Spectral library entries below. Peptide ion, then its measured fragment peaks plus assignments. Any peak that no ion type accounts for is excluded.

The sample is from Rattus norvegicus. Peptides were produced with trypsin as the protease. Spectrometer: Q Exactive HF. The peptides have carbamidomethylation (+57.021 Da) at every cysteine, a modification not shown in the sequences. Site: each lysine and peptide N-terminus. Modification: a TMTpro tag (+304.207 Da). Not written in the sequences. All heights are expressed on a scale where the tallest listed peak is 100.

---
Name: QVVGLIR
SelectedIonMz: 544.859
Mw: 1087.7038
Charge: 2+
productMz: [112.087, 158.092, 175.119, 271.177, 288.203, 305.215, 405.278, 433.273, 441.282, 458.309, 504.346, 532.342, 540.351, 557.376, 631.410, 656.445, 688.432, 773.521, 801.515, 1088.711]
int: [1, 3, 22, 5, 2, 3, 1, 8, 3, 3, 1, 8, 2, 3, 5, 5, 20, 4, 14, 100]
label: ["immonium R-NH3", "y1-NH3", "y1", "y2-NH3", "y2", "whole tag", "a1", "b1", "y4-NH3", "y4", "a2", "b2", "y5-NH3", "y5", "b3", "y6", "b4", "a5", "b5", "precursor"]
ID confidence: confident, 99%

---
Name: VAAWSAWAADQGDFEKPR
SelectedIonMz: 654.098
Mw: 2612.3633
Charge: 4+
productMz: [120.081, 159.092, 175.119, 230.129, 255.146, 258.124, 272.172, 305.215, 376.288, 404.283, 475.320, 518.362, 546.357, 704.439, 704.475, 732.437, 801.458, 819.469, 833.517, 862.510, 872.496, 890.506, 980.585, 1076.584, 1095.613, 1152.634, 1263.666, 1280.692, 1395.719, 1448.737, 1466.757, 1519.773, 1537.793, 1706.845, 1723.874, 1794.909, 1881.941]
int: [6, 100, 3, 6, 3, 9, 7, 4, 3, 14, 22, 3, 51, 4, 5, 22, 29, 22, 3, 4, 22, 39, 23, 6, 4, 19, 12, 34, 30, 4, 67, 3, 68, 3, 27, 8, 4]
label: ["immonium F", "immonium W", "y1", "internal AW-CO", "y2-NH3", "internal AW", "y2", "whole tag", "a1", "b1", "b2", "a3", "b3", "a4", "y3", "b4", "b5-H2O", "b5", "y4", "a6", "b6-H2O", "b6", "y5", "b7", "y6", "y7", "y8-NH3", "y8", "y9", "y10-H2O", "y10", "y11-H2O", "y11", "y12-NH3", "y12", "y13", "y14"]
ID confidence: confident, 99%

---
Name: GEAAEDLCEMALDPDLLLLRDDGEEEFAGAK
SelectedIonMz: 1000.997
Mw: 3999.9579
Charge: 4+
productMz: [120.081, 213.087, 245.077, 290.081, 451.320, 491.278, 522.358, 562.316, 579.379, 633.354, 650.416, 762.396, 797.485, 859.412, 877.423, 972.498, 990.507, 1150.538, 1241.635, 1279.581, 1410.622, 1481.656, 1610.757, 1709.770, 1740.873, 1853.953, 2080.127, 2274.195, 2292.207, 2389.215, 2407.235, 2520.320, 2591.356, 2722.398, 2851.444]
int: [15, 4, 4, 13, 22, 4, 8, 11, 33, 22, 15, 24, 7, 3, 72, 3, 64, 17, 6, 22, 6, 7, 5, 8, 3, 4, 15, 7, 100, 4, 31, 25, 18, 9, 5]
label: ["immonium F", "internal DP", "internal ED", "internal CE", "y1", "b2", "y2", "b3", "y3", "b4", "y4", "b5", "y5", "b6-H2O", "b6", "b7-H2O", "b7", "b8", "y9", "b9", "b10", "b11", "y12-NH3", "b13", "y13", "y14", "y16", "y18-H2O", "y18", "y19-H2O", "y19", "y20", "y21", "y22", "y23"]
ID confidence: confident, 99%

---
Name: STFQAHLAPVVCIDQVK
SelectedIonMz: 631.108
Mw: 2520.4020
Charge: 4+
productMz: [110.071, 120.081, 169.134, 171.149, 197.129, 199.144, 244.093, 246.127, 260.106, 274.123, 282.181, 296.197, 305.215, 389.149, 451.320, 550.389, 661.422, 678.447, 684.338, 768.422, 793.475, 839.459, 948.522, 976.518, 1061.607, 1089.602, 1142.624, 1160.639, 1257.693, 1328.766, 1356.760, 1427.832, 1455.830, 1587.858, 1615.858, 1843.970]
int: [11, 5, 3, 6, 4, 3, 5, 8, 2, 3, 3, 3, 4, 4, 51, 20, 8, 6, 2, 4, 10, 11, 16, 36, 10, 40, 3, 100, 11, 10, 52, 7, 28, 5, 11, 4]
label: ["immonium H", "immonium F", "internal PV-CO", "internal VV-CO", "internal PV", "internal VV", "internal DQ", "internal CI-CO", "internal VC", "internal CI", "internal LAP", "internal PVV", "whole tag", "internal CID", "y1", "y2", "y3-NH3", "y3", "internal PVVCID", "b4", "y4", "b5", "a6", "b6", "a7", "b7", "b8-H2O", "b8", "b9", "a10", "b10", "a11", "b11", "a12", "b12", "b14"]
ID confidence: confident, 99%